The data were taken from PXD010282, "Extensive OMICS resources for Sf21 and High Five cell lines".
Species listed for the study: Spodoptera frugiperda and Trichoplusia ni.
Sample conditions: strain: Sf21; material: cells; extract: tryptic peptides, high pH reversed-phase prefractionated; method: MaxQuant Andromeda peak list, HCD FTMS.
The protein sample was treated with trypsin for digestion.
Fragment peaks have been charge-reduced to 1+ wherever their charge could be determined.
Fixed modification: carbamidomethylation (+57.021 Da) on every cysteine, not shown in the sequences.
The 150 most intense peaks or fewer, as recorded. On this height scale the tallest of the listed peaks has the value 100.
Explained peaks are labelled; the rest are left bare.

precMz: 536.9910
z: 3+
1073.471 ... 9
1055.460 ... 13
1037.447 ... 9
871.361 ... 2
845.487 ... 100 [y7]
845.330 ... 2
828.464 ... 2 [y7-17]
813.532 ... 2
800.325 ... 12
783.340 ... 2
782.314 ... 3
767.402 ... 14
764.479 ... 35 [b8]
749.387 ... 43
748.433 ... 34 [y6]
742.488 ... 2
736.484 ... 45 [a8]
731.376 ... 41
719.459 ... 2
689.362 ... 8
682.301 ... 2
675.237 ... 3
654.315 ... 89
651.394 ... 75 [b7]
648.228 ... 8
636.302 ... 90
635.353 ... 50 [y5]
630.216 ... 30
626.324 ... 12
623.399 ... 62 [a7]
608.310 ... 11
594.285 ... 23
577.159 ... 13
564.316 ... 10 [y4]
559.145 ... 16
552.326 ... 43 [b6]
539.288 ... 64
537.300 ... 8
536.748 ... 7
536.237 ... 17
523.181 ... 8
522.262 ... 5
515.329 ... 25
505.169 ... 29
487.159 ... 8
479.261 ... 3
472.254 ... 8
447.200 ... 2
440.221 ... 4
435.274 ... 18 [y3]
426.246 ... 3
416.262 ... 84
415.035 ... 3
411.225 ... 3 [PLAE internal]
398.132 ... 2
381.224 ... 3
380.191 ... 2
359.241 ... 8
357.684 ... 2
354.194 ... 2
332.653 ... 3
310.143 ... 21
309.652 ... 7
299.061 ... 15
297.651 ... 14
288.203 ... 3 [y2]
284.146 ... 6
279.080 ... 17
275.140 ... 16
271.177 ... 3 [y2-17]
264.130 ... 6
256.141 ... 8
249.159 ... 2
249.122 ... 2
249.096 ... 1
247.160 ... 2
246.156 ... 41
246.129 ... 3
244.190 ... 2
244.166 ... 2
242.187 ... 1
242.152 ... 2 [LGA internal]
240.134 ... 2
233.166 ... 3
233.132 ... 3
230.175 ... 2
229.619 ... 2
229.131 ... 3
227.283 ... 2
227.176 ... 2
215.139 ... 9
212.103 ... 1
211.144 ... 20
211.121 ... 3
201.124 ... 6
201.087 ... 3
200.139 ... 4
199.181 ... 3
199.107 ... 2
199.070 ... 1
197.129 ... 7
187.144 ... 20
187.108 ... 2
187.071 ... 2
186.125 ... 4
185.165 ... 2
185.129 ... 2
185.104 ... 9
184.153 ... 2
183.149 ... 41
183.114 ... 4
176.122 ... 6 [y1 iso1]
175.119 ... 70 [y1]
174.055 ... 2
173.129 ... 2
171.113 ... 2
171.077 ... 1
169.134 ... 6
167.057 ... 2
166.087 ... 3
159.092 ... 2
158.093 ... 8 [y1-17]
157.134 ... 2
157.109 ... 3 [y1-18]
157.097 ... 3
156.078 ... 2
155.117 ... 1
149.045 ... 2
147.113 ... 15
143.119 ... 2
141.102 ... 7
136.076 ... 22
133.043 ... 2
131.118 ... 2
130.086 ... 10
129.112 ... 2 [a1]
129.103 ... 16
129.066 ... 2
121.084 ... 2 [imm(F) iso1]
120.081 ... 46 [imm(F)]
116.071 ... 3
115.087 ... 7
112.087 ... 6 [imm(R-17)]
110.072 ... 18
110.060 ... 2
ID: RPLGAGVLPLAEFLR - 0.99
PTMs: none | Formula: C75H125N21O18 | Theoretical neutral mass: 1607.9511 Da | Matched intensity: 34% | Cleavages seen: 9 of 14 | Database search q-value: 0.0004 | Measured neutral mass: 1607.951 Da